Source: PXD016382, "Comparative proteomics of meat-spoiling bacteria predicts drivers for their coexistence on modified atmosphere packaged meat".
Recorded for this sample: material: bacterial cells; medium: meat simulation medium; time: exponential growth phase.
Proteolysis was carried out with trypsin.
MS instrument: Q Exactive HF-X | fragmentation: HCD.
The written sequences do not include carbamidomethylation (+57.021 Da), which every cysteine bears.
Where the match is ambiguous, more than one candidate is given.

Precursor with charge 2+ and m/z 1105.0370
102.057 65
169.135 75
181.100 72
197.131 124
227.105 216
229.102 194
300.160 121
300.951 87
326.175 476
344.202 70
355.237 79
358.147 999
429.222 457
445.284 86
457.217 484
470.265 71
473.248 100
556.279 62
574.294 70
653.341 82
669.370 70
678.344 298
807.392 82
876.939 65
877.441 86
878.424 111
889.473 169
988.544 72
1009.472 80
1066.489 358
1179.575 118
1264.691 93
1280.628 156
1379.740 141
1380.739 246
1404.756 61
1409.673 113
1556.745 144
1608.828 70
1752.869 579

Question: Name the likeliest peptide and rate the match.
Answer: MPEVPVFETIGMAEPWGYR [99%]

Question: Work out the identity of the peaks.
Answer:
ion	m/z
y_5+	678.34
y_6+	807.39
y_7+	878.42
y_8+	1009.47
y_9+	1066.49
y_10+	1179.58
y_11+	1280.63
y_12+	1409.67
y_13+	1556.75
y_15+	1752.87
y_15++	876.94
b_2+	229.10
b_3+	358.15
b_4+	457.22
b_6+	653.34
a_4+	429.22
int(VP-CO)	169.14
int(VP)	197.13
int(PE)	227.11
int(PEV)	326.18
int(PVF)	344.20
int(PVFE)	473.25
int(PVFET)	574.29
int(PEVPVF)	669.37
E immonium	102.06
y_15++ isotope	877.44

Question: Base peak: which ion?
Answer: At m/z 358.147: b_3+, corresponding to the first 3 residues (MPE), charge 1+.

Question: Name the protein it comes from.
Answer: 23S rRNA (Uracil(1939)-C(5))-methyltransferase RlmD (rlmD, A0AAW9JQC8, Carnobacterium maltaromaticum), residues 116 to 134.

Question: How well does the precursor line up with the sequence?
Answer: m/z calculated: 1105.0265. Resulting error: +9.5 ppm.

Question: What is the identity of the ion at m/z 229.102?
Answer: m/z 229.102 is b_2+: the first 2 residues (MP), charge 1+.